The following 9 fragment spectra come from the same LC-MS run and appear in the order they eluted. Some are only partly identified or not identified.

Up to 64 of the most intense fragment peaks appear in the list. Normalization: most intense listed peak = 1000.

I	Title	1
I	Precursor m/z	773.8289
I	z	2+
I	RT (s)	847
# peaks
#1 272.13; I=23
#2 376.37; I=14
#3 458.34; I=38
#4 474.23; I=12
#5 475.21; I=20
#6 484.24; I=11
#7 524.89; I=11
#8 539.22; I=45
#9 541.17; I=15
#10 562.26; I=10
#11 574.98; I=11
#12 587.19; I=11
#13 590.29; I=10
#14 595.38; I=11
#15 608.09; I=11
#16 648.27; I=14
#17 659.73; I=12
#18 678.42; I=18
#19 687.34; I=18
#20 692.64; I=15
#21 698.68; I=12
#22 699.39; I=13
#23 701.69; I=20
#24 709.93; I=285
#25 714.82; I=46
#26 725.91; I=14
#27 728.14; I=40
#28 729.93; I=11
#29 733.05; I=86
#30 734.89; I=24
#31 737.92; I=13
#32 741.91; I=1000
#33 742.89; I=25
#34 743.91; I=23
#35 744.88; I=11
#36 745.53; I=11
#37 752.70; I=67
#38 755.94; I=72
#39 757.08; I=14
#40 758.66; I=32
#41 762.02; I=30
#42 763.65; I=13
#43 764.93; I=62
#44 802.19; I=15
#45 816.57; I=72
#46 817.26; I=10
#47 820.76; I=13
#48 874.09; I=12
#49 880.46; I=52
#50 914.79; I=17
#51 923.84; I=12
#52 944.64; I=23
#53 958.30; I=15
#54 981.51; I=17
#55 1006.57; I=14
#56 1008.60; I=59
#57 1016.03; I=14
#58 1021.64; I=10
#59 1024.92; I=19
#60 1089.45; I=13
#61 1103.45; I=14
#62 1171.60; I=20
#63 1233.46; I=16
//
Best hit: none found

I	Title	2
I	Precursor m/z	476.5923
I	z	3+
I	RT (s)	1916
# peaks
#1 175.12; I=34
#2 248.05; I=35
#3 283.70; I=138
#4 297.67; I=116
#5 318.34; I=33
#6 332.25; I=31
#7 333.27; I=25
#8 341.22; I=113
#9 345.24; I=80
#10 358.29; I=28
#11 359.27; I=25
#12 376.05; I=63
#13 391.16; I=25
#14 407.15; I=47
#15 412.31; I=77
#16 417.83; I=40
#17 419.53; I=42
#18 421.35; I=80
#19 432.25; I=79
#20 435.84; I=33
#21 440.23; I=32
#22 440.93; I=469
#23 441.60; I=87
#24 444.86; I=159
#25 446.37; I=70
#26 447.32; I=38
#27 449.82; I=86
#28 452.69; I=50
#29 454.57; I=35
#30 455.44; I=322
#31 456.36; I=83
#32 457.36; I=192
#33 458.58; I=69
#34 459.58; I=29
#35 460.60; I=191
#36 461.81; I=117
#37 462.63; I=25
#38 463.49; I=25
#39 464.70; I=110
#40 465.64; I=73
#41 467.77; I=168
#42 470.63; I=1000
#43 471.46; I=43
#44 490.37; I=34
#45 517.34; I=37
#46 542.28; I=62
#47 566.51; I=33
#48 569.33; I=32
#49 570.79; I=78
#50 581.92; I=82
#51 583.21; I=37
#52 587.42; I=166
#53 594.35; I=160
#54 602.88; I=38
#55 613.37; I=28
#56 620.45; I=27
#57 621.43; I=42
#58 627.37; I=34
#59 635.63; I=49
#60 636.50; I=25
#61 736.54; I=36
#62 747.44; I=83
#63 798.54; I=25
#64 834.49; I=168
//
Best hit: [+229.1629]-QVHSC[+57.0215]LEGLR
Confidence: good
Formula: C57[13C]4H103N18[15N]O18S; Mass error: -0.2 ppm; Bonds covered: 8 of 9; Protein's organism: Homo sapiens
Interpreted peaks: y1 175.12, b3++ 297.67, b4++ 341.22, y3 345.24, b1 358.29, y7++ 417.83, b5++ 421.35, b2 457.36, parent-H2O+++ 470.63, a3 566.51, b8++ 570.79, y5 587.42, b3 594.35, b9++ 627.37, y6 747.44, y7 834.49

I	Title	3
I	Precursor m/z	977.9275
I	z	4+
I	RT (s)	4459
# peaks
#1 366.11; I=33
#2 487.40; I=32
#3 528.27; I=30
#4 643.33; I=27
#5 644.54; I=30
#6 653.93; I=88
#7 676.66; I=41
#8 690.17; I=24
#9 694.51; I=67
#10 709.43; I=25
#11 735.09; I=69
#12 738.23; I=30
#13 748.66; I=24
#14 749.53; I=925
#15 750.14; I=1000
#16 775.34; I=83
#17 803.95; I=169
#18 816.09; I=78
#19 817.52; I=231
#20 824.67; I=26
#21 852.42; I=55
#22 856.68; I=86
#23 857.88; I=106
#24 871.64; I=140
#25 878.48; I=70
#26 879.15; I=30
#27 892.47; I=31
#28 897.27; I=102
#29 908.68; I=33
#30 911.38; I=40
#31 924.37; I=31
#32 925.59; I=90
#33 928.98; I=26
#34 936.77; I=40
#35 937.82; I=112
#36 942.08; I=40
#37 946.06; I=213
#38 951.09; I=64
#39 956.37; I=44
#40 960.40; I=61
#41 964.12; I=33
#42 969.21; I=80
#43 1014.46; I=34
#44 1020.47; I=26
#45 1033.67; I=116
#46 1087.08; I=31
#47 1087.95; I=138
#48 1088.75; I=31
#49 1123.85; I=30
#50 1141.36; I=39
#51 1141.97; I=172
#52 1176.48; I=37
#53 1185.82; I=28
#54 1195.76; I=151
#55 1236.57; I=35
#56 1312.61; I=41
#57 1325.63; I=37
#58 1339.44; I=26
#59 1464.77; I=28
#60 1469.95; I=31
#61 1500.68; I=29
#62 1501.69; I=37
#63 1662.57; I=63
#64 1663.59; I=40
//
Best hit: no reliable match

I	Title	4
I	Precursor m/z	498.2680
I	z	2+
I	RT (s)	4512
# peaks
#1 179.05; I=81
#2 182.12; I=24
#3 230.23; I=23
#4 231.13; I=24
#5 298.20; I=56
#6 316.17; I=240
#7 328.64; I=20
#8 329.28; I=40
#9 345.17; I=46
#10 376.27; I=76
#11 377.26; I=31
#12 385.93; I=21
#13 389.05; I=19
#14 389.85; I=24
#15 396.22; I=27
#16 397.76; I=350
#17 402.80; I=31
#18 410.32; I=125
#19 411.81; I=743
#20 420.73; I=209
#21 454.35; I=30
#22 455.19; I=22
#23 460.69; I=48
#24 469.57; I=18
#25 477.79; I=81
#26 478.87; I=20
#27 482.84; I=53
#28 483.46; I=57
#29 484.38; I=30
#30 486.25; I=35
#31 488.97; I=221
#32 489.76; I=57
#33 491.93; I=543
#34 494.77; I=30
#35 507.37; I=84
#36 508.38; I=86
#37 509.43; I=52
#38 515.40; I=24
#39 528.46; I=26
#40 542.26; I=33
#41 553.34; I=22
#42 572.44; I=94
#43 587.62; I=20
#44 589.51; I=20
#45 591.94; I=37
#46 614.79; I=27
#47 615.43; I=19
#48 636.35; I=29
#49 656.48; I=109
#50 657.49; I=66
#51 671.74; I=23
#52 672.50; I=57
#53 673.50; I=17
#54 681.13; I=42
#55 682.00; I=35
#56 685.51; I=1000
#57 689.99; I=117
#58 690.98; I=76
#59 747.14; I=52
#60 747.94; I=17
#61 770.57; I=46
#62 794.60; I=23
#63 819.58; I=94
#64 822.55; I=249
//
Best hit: unknown

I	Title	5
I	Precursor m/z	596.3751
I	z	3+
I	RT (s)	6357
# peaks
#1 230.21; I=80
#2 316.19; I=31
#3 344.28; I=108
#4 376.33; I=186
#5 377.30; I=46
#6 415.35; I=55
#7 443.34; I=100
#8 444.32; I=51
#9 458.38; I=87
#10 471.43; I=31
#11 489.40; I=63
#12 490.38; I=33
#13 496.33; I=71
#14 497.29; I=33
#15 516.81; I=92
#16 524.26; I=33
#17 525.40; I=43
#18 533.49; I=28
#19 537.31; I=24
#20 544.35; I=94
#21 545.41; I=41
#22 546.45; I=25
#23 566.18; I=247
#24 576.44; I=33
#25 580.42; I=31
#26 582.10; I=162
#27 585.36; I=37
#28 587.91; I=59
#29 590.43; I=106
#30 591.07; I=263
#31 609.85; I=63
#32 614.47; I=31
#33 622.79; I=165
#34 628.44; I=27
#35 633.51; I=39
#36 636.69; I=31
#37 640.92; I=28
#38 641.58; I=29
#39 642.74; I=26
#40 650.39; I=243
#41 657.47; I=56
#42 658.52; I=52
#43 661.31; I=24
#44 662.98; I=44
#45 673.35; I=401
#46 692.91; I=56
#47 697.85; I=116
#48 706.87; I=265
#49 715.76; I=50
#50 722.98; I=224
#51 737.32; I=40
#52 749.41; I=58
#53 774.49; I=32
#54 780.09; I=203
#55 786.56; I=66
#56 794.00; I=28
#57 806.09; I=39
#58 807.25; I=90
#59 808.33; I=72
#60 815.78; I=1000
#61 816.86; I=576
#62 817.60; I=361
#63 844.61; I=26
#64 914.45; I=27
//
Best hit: no reliable match

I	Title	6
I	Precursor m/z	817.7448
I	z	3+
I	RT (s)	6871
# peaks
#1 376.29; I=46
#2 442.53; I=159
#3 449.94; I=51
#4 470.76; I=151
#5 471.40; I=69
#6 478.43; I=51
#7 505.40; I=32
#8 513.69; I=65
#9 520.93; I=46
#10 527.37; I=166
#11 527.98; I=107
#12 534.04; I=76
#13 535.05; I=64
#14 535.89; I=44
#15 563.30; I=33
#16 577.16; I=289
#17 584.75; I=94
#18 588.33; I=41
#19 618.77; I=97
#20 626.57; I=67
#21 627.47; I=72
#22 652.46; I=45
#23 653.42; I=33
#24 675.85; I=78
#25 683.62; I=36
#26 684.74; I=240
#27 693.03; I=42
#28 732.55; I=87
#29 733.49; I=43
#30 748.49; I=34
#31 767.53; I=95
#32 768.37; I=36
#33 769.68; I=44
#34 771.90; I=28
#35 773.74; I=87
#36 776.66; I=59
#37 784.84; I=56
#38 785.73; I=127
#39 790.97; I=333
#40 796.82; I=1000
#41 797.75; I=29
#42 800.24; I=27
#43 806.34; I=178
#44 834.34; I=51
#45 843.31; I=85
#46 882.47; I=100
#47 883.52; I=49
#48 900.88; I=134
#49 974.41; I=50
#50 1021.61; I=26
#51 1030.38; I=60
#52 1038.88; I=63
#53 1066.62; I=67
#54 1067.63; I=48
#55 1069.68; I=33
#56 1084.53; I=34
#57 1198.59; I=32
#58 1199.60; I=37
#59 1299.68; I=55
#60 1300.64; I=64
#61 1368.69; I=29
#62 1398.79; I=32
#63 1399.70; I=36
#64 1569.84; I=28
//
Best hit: none found

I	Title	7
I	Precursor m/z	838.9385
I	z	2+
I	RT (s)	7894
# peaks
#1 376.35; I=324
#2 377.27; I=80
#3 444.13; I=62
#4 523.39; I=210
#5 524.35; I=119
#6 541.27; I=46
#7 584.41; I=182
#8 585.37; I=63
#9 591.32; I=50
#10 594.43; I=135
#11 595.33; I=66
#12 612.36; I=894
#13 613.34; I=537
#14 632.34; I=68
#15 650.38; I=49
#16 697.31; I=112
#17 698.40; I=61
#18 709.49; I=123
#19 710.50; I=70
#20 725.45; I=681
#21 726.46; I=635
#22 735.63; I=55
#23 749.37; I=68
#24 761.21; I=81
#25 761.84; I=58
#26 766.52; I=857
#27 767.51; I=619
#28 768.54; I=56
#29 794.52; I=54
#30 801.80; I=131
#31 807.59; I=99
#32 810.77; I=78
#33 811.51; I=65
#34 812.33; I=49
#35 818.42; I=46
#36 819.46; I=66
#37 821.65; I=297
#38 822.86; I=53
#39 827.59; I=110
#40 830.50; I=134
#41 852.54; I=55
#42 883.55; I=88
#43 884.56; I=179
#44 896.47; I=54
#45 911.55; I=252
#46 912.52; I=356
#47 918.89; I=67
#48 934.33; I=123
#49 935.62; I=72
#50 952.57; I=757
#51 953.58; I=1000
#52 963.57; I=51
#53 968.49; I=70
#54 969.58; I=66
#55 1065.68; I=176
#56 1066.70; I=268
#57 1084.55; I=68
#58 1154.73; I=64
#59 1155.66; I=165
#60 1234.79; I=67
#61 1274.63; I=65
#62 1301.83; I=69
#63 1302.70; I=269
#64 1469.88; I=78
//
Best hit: [+229.1629]-WTYNSSDAFK[+229.1629]
Confidence: fair
Interpreted peaks: y1 376.35, y1 iso1 377.27, y2 523.39, y3 594.43, y3 iso1 595.33, y4 709.49, y4 iso1 710.50, a4 766.52, b4 794.52, y6 883.55, b6 968.49, b7-H2O 1065.68, b7-NH3 1066.70, b8 1154.73, b9 1301.83

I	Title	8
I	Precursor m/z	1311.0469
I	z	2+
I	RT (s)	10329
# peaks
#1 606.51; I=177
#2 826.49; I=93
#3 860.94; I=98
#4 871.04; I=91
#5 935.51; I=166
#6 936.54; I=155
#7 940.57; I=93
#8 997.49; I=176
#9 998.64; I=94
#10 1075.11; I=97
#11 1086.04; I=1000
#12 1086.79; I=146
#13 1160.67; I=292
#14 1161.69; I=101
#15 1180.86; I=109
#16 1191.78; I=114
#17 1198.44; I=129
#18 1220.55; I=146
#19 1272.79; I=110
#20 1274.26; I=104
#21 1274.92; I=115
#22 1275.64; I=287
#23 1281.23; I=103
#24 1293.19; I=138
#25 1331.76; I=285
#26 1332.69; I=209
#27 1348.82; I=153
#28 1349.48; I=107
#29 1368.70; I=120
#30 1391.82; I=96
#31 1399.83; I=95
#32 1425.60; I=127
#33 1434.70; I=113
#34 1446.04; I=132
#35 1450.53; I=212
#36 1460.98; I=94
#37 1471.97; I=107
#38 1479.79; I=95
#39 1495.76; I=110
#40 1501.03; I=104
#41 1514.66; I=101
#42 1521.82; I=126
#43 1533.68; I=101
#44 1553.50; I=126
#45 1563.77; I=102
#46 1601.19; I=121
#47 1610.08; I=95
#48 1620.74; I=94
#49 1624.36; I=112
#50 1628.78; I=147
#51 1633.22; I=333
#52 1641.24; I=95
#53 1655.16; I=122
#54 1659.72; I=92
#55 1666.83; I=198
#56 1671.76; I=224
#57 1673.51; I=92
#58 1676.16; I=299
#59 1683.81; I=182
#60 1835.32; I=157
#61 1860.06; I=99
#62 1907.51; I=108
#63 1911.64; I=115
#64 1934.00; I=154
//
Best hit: not identified

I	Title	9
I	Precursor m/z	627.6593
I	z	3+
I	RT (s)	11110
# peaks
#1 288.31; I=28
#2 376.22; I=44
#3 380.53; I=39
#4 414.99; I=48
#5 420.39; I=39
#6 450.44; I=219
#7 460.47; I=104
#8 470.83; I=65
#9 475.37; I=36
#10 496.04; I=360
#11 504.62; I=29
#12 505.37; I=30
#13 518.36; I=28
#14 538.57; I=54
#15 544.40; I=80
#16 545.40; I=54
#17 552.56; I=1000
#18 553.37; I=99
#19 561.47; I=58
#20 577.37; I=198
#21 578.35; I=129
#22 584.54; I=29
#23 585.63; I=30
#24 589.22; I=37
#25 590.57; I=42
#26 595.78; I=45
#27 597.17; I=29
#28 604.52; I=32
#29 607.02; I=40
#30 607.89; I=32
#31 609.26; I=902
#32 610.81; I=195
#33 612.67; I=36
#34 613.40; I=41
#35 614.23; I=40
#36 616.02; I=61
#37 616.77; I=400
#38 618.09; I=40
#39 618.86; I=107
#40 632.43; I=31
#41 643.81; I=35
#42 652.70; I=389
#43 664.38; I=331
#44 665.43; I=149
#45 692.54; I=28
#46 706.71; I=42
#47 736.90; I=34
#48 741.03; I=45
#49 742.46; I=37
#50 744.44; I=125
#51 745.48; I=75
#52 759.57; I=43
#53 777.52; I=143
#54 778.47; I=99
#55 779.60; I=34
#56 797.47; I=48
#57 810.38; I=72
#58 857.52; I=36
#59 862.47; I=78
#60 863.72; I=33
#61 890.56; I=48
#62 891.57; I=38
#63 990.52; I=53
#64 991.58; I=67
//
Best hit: no reliable match

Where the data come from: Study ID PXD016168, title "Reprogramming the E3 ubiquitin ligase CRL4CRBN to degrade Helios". The specimen is from Homo sapiens. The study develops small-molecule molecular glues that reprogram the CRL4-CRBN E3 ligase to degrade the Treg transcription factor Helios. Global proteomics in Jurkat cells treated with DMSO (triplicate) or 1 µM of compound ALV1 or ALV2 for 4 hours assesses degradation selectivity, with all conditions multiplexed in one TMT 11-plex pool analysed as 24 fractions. Urea lysis, reduction/alkylation, methanol/chloroform precipitation, LysC/trypsin digestion, TMT 11-plex labelling, high-pH reversed-phase fractionation into 24 pooled fractions; nanoLC 190 min gradient on Orbitrap Fusion Lumos. Recorded for this sample: run type: fraction series; strain: Jurkat; material: cells; health: T-cell acute lymphoblastic leukemia cell line; time: 4 hours; tmt channels: vehicle (DMSO) x3, ALV1 1 µM, ALV2 1 µM; fraction: 18. The protease here was trypsin. Precursors were fragmented using CID; instrument: Orbitrap Fusion Lumos. Fragment m/z values are accurate only to about 0.5.